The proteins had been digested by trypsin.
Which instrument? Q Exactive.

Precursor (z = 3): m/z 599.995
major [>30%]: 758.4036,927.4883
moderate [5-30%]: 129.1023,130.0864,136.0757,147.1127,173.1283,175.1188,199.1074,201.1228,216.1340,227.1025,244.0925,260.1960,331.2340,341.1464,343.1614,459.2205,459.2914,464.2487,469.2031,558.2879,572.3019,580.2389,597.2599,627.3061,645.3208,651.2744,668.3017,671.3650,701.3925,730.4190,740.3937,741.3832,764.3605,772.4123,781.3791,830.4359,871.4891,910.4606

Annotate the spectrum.
147.1127: y(1) +K
260.1960: y(2) +L
331.2340: y(3) +A
459.2914: y(4) +Q
701.3925: y(6) +NQ
830.4359: y(7) +E
927.4883: y(8) +P
464.2487: y(8)²⁺
216.1340: b(2) +SK
459.2205: b(4) +QD
558.2879: b(5) +V
645.3208: b(6) +S
758.4036: b(7) +L
871.4891: b(8) +L
129.1023: y(1)-H2O
130.0864: y(1)-NH3
910.4606: y(8)-NH3
199.1074: b(2)-NH3
627.3061: b(6)-H2O
740.3937: b(7)-H2O
741.3832: b(7)-NH3
173.1283: SL-CO internal
201.1228: SL internal
227.1025: PE internal
244.0925: QD internal
341.1464: PEN internal
343.1614: QDV internal
469.2031: PENQ internal
597.2599: PENQQ internal
668.3017: PENQQA internal

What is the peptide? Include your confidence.
* SKQDVSLLPENQQALK (0.99)